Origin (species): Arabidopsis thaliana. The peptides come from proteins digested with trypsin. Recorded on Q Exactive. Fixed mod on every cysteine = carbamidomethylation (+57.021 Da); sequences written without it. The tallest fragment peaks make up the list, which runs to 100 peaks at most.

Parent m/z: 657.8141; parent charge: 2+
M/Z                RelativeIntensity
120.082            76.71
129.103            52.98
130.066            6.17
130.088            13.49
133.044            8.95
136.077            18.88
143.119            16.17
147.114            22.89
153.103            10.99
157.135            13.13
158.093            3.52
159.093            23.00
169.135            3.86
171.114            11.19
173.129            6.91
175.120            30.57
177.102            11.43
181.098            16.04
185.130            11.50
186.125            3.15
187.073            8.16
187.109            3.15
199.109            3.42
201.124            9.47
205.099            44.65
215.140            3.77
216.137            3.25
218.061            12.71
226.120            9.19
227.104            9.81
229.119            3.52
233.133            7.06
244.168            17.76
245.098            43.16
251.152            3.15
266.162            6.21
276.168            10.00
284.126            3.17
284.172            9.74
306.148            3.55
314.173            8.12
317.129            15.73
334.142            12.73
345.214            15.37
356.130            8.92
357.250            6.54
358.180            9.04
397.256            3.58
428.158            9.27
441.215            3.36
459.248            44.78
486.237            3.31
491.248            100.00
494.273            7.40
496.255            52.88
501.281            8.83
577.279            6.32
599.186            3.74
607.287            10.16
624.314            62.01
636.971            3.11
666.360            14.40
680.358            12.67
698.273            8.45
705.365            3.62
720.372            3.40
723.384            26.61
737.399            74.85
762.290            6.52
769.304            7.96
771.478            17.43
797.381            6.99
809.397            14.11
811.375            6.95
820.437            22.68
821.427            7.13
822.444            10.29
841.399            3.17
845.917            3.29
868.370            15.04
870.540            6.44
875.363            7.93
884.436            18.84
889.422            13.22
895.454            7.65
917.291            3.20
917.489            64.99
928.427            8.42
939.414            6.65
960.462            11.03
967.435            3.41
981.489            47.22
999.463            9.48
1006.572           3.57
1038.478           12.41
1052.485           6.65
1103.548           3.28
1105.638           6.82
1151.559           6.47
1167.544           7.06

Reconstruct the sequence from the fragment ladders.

A neutral mass of 1313.614 Da follows from the precursor at m/z 657.8141 with charge 2+.

Starting from water plus a proton (19.018), the y series reads from the C-terminus:
y1 175.120: +156.102 = R
y2 276.168: +101.048 = T
y4 496.255: +220.087 = a gap (could be G + Y, in either order)
y5 624.314: +128.059 = Q
y6 737.399: +113.085 = L/I
y7 884.436: +147.037 = M(+15.99)
y8 981.489: +97.053 = P
y10 1167.544: +186.055 = a gap (could be A + D, or E + G, in either order)
Taking the last y ion from MH+ leaves 147.08 = F

The b-ion series, read from the N-terminus, with a start of 1.007 (one proton):
b2 205.099: +204.092 = a gap (could be F + G, in either order)
b3 334.142: +129.043 = E

b 205.099 plus y 1167.544 differs from the neutral mass plus two protons by 57.01 = G

Reading, N- to C-terminus: FGEPM[Oxidation]LQ{220.087}TR (unresolved stretches are given as masses). L = Leu or Ile.

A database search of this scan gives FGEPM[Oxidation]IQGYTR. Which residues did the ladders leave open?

Gap 220.087 -> GY (220.085)
Calculated mass 1313.607 Da; observed 1313.614 Da.

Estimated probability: 0.99
Fragment ions: 120.082 F immonium | 136.077 Y immonium | 158.093 y1-NH3 | 175.120 y1 | 177.102 a2 | 205.099 b2 | 276.168 y2 | 284.126 int(GEP) | 306.148 a3 | 334.142 b3 | 358.180 int(PM[Oxidation]I) | 459.248 y8-CH4SO^2+ | 491.248 y8^2+ | 496.255 y4 | 607.287 y5-NH3 | 624.314 y5 | 720.372 y6-NH3 | 737.399 y6 | 820.437 y7-CH4SO | 884.436 y7 | 917.489 y8-CH4SO | 981.489 y8 | 1103.548 y10-CH4SO | 1167.544 y10